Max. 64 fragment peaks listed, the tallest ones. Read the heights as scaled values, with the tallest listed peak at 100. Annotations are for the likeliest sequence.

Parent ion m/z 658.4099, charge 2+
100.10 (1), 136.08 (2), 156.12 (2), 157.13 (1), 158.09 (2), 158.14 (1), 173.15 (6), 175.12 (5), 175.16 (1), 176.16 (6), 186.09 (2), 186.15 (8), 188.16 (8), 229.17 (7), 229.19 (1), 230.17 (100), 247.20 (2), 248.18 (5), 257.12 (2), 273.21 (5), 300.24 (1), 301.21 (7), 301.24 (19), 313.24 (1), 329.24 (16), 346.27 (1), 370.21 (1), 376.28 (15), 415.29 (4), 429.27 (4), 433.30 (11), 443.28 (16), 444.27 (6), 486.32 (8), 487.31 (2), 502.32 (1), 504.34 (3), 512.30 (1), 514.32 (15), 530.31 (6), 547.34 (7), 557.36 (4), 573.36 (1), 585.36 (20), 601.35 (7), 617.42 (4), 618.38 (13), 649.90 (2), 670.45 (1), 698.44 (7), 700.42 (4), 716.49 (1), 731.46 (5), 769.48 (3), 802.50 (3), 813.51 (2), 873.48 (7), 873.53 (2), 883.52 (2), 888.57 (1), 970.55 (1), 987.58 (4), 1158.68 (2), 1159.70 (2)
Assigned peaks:
230.17 cleaved tag
585.36 b4
301.24 a1
443.28 b2
329.24 b1
376.28 y1
514.32 b3
618.38 y4
433.30 y2
486.32 a3
547.34 y3
601.35 y4-NH3
698.44 b5
530.31 y3-NH3
731.46 y5
987.58 y8
415.29 a2
557.36 a4
769.48 b6
802.50 y6
186.09 int(NA)
883.52 b7
158.09 int(NA-CO)
873.53 y7
257.12 int(NAA)
649.90 prec-NH3++
970.55 y8-NH3
670.45 a5
370.21 int(NAAI)
Proposed peptides:
1. (tmt)-VNAAIANGK(tmt) 0.99
Calculated mass: 1314.8025 Da | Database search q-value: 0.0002 | Observed mass: 1314.805 Da
Likely co-fragmented peptide: (tmt)-AQTAVLQK(tmt) (2+, m/z 658.92): b2 429.27, y2 504.34, y3 617.42, b5 700.42, y4 716.49, b6 813.51, y6 888.57

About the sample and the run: Sample organism: Emiliania huxleyi. enzyme=trypsin. Acquisition: HCD on Q Exactive HF.